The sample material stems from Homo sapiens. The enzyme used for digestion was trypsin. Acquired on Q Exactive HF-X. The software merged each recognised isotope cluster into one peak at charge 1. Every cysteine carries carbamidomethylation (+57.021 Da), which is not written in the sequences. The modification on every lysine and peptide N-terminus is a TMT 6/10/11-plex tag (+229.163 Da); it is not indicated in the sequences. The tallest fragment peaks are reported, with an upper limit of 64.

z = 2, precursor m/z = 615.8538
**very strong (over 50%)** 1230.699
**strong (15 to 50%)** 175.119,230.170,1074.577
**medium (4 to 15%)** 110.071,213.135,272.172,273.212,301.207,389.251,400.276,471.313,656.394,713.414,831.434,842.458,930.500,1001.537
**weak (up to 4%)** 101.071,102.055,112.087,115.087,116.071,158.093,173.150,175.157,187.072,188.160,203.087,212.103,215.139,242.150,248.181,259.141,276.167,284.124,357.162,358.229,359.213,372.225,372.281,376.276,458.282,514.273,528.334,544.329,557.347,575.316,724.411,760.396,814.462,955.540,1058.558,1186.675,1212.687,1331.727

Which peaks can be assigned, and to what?
175.12: y1 +R; 276.17: y2 +T; 389.25: y3 +L; 575.32: y5 +GE; 760.40: y7 +GQ; 831.43: y8 +A; 930.50: y9 +V; 301.21: b1 +A; 400.28: b2 +V; 471.31: b3 +A; 528.33: b4 +G; 656.39: b5 +Q; 713.41: b6 +G; 842.46: b7 +E; 955.54: b8 +L; 158.09: y1-NH3; 259.14: y2-NH3; 372.23: y3-NH3; 273.21: a1; 372.28: a2; 814.46: a7; 1230.70: parent; 101.07: Q immonium; 102.06: E immonium; 112.09: R-NH3 immonium; 230.17: intact tag

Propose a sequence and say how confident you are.
#1 AVAGQGELTR (prob. 0.99)

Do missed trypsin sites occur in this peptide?
No, none.

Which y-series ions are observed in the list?
y1, y2, y3, y5, y7, y8 and y9.

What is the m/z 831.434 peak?
At m/z 831.434 the ion is y8, which denotes the last 8 residues (AGQGELTR), charge 1+.

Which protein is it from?
Cingulin (CGN, Q9P2M7), residues 357 to 366.